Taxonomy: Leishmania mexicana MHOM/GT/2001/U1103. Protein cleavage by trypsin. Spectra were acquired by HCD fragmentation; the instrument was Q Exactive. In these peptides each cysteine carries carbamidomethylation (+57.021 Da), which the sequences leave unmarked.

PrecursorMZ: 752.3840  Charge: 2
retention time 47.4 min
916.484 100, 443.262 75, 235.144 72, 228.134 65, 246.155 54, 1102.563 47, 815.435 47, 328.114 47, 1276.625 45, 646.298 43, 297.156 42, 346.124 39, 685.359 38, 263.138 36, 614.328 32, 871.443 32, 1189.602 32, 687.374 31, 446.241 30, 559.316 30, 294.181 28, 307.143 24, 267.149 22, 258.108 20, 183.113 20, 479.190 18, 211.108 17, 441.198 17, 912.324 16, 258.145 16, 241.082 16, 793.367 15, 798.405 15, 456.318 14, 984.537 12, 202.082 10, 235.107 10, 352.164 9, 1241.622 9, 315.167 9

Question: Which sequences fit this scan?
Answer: LNSSWTQQLAEAR
P(correct): 0.99

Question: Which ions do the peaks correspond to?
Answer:
y2 246.155
y4 446.241
y5 559.316
y6 687.374
y7 815.435
y8 916.484
y9 1102.563
y10 1189.602
y11 1276.625
b2 228.134
b3 315.167
y7-NH3 798.405
b2-NH3 211.108
b3-H2O 297.156
int NS 202.082

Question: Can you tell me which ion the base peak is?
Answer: m/z 916.484 represents y8, namely the last 8 residues (TQQLAEAR), charge 1+.